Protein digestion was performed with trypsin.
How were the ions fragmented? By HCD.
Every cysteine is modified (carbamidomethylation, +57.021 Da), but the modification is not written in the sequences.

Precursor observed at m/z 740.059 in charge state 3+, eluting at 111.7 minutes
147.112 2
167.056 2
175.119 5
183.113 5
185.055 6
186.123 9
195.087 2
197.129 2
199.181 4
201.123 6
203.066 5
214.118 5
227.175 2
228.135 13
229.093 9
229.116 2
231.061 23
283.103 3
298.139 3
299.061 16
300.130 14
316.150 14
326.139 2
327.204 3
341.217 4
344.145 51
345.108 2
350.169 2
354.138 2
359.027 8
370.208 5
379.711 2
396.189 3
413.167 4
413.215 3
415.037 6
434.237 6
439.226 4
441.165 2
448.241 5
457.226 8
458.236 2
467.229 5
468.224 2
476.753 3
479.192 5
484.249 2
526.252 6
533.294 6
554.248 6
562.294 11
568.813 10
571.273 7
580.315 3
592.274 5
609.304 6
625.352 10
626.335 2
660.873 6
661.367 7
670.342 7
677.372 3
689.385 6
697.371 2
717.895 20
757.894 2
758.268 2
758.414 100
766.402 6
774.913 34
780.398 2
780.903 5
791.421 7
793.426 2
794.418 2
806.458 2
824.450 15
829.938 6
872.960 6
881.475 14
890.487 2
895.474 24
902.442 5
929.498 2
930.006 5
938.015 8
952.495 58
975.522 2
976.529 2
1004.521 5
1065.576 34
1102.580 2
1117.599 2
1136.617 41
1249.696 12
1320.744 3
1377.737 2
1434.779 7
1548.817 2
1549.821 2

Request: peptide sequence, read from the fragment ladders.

The precursor's neutral mass is 2217.155 Da, given m/z 740.059 and charge 3+.

y series, read from the C-terminus, starting from water plus a proton (19.018):
y1 175.119: +156.101 = R
y? 434.237: +259.118 = a mass that would fit C(+57.02) + V, or K + M, or M + Q
y? 562.294: +128.057 = a mass that would fit Q, or A + G
y? 661.367: +99.073 = V
y? 758.414: +97.047 = P
y? 895.474: +137.060 = H
y? 952.495: +57.021 = G
y? 1065.576: +113.081 = L/I
y? 1136.617: +71.041 = A
y? 1249.696: +113.079 = L/I
y? 1320.744: +71.048 = A
y? 1434.779: +114.035 = perhaps N, or G + G
y? 1548.817: +114.038 = N
From the final y ion to the full peptide (MH+): 669.35 = residues not identified by this step

b ladder (N-terminus first), start = proton (1.007):
b2 231.061: +230.054 = perhaps D + D
b3 344.145: +113.084 = L/I
b4 457.226: +113.081 = L/I
b5 571.273: +114.047 = N
b6 670.342: +99.069 = V

What the steps support is (230.054 Da)LLNVN(114.035 Da)ALALGHPV(128.057 Da)(259.118 Da)R; they leave the rest open. L = Leu or Ile.

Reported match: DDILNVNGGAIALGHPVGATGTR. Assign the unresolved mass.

- DD: calculated 230.054, observed 230.054
- GG: calculated 114.043, observed 114.035
- GA: calculated 128.059, observed 128.057
- TGT: calculated 259.117, observed 259.118
The whole peptide comes to 2217.150 Da, against 2217.155 measured.

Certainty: 0.99
Fragment matches: 758.41 y(8), 952.50 y(10), 344.15 b(3), 1136.62 y(12), 774.91 y(17)²⁺, 1065.58 y(11), 895.47 y(9), 231.06 b(2), 717.90 y(16)²⁺, 824.45 y(18)²⁺, 316.15 a(3), 300.13 internal-NGGA, 881.48 y(19)²⁺, 228.14 internal-LN, 1249.70 y(13), 562.29 y(6), 568.81 y(12)²⁺, 625.35 y(13)²⁺, 186.12 internal-NV-CO, 229.09 internal-NGG, 457.23 b(4), 938.02 y(20)²⁺, 571.27 b(5), 670.34 b(6), 661.37 y(7), 1434.78 y(16), 533.29 y(11)²⁺, 660.87 y(14)²⁺, 434.24 y(4), 689.39 y(15)²⁺, 766.40 y(17)-NH3²⁺, 872.96 y(19)-NH3²⁺, 554.25 b(5)-NH3, 448.24 y(9)²⁺, 175.12 y(1), 214.12 internal-NV, 203.07 a(2), 930.01 y(20)-NH3²⁺ M+1, 341.22 internal-ILN, 199.18 internal-IL-CO, 476.75 y(10)²⁺, 1320.74 y(14), 327.20 internal-LNV, 1549.82 y(17) M+1, 929.50 y(20)-NH3²⁺, 1548.82 y(17), 326.14 b(3)-H2O, 197.13 internal-PV, 227.18 internal-IL, 379.71 y(8)²⁺, 195.09 internal-GH